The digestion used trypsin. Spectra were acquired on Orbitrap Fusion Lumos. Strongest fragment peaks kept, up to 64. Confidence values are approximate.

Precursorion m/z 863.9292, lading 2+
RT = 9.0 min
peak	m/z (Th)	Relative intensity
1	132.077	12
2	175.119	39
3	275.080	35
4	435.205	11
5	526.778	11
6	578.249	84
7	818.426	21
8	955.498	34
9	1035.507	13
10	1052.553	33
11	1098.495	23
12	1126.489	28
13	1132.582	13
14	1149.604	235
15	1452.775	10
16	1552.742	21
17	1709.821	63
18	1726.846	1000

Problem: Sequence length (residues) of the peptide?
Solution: Its length is 14 residues.

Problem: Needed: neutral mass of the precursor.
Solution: The calculation (m/z − 1.00728) × 2 returns 1725.844 Da.

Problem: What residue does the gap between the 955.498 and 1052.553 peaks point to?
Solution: The gap is 97.055, which matches proline (P), residue mass 97.053.

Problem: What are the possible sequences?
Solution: NC(+57.02)FRPPPPC(+57.02)IALER (confidence 99%)

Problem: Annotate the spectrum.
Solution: 175.119 y1, 275.080 b2, 435.205 b7²⁺, 526.778 y9²⁺, 578.249 b4, 955.498 y8, 1052.553 y9, 1098.495 a9, 1126.489 b9, 1132.582 y10-NH3, 1149.604 y10, 1452.775 y12, 1552.742 b13, 1726.846 p

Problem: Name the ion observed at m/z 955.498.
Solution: m/z 955.498 is assigned as y8, that is, the last 8 residues (PPCIALER), charge 1+.

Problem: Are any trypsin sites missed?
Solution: No missed sites.

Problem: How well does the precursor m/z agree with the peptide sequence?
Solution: -0.3 ppm, based on a calculated m/z of 863.9294.

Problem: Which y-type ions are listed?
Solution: y1, y8, y9, y10 and y12.